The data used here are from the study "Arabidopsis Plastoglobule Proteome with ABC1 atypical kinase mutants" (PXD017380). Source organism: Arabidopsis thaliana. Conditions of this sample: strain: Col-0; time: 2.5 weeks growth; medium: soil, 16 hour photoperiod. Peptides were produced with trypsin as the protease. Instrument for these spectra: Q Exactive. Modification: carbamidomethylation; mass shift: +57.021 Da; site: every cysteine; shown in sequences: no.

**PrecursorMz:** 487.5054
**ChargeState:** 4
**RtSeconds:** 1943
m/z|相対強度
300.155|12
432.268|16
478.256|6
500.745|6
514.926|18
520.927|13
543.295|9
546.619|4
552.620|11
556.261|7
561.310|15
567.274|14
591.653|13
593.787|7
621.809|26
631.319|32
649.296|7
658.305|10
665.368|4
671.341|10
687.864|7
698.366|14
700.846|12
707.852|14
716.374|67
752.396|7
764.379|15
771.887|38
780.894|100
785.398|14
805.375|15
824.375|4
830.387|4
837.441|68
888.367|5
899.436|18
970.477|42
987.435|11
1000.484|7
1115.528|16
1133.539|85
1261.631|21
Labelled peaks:
432.268	y3 +WVK
561.310	y4 +E
698.366	y5 +H
785.398	y6 +S
899.436	y7 +N
970.477	y8 +A
1133.539	y9 +Y
567.274	y9^2
1261.631	y10 +K
631.319	y10^2
687.864	y11^2 +L
716.374	y12^2 +G
780.894	y13^2 +E
520.927	y13^3
837.441	y14^2 +L
591.653	y15^3 +V
543.295	y4-H2O
1115.528	y9-H2O
707.852	y12-NH3^2
771.887	y13-H2O^2
300.155	internal LEG
Ranked matches:
1. SSVLEGLKYANSHEWVK | 99%
Modifications: none
Chemical formula: C88H135N23O27
Calculated mass: 1945.9898 Da
Mass error: +1.4 ppm
Matched intensity: 76%
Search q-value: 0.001
Order not shown by the fragments: W15-K17